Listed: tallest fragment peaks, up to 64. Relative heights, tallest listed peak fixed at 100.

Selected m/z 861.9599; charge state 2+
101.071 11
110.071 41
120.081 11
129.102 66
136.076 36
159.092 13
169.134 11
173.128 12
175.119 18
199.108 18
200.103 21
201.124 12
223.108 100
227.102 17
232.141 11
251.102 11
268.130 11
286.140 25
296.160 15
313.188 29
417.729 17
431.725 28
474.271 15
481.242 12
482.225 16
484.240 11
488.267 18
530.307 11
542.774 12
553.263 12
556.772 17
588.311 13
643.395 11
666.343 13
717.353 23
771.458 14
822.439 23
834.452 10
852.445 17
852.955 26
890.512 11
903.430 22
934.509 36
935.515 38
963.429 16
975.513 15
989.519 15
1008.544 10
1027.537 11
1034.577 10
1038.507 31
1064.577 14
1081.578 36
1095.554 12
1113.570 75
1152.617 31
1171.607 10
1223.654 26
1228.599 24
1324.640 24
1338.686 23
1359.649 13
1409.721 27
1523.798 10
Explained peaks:
* 666.34 = y6
* 822.44 = y8 +GV
* 935.52 = y9 +I
* 1034.58 = y10 +V
* 1409.72 = y13 +NNM(+15.99)
* 201.12 = b2 +SL
* 129.10 = y1-H2O
* 173.13 = a2
* 852.96 = p-H2O 2+
* 120.08 = imm(F)
Peptide: SLLNNM(+15.99)VIGVSEGFVK - 0.90
Mods: oxidation on M6; Chemical formula: C76H127N19O24S; Calculated mass: 1721.9022 Da; Explained intensity: 18%; Cleavages seen: 6 of 15; Source protein: Large ribosomal subunit protein uL6 (rplF, B2UQM5); Position in protein: 70-85; Taxon: Akkermansia muciniphila; Measured neutral mass: 1721.905 Da
Likely also present: QALADAAFYQLQQVR (2+), giving y1 175.12, b2 200.10, b3 313.19, y4 530.31, y7 934.51, y8 1081.58, y9 1152.62, y10 1223.65, y11 1338.69

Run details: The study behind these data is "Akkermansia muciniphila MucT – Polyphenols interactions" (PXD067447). organism=Akkermansia muciniphila ATCC BAA-835. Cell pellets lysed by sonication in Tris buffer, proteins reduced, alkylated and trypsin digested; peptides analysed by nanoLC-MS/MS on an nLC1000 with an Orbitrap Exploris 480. The sample: strain: MucT (ATCC BAA-835); material: cells; medium: basal medium; treatment: vehicle control; time: 21 h. The peptides come from proteins digested with trypsin. Instrument: Orbitrap Exploris 480 (fragmentation by HCD).